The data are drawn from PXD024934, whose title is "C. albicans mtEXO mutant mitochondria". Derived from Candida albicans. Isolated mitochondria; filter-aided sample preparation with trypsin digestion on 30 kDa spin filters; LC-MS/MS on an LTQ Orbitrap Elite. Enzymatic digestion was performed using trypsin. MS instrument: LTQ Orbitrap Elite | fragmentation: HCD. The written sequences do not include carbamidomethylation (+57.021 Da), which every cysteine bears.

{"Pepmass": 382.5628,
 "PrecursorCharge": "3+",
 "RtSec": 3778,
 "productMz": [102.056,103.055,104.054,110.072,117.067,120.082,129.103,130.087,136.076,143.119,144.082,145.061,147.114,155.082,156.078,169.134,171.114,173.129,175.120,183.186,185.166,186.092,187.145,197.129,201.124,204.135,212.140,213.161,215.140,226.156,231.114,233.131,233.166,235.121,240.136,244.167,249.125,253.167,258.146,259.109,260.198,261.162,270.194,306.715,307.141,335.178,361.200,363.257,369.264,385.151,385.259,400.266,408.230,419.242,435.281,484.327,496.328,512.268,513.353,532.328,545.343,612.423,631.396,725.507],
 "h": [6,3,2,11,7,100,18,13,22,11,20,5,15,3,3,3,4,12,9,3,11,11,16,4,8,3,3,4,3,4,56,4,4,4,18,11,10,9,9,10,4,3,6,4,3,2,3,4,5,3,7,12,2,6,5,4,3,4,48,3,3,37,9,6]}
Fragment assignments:
m/z 147.114: y1
m/z 244.167: y2
m/z 400.266: y3
m/z 513.353: y4
m/z 612.423: y5
m/z 306.715: y5^2+
m/z 725.507: y6
m/z 363.257: y6^2+
m/z 435.281: y8^2+
m/z 129.103: y1-H2O
m/z 130.087: y1-NH3
m/z 226.156: y2-H2O
m/z 496.328: y4-NH3
m/z 259.109: b2-H2O
m/z 102.056: a1
m/z 249.125: a2
m/z 117.067: int GS-CO
m/z 145.061: int GS
m/z 173.129: int SL-CO
m/z 185.166: int LV-CO
m/z 201.124: int SL
m/z 213.161: int LV
m/z 240.136: int GSL-H2O
m/z 258.146: int GSL
m/z 270.194: int LR
m/z 369.264: int VLR
m/z 120.082: F immonium
Interpretation: EFGSLVLRPK, probability 0.99
Formula: C53H88N14O14
Calculated monoisotopic mass: 1144.6604 Da
Mass error: +5.3 ppm
Precursor neutral mass: 1144.667 Da
Order not shown by the fragments: E1-F2, G3-S4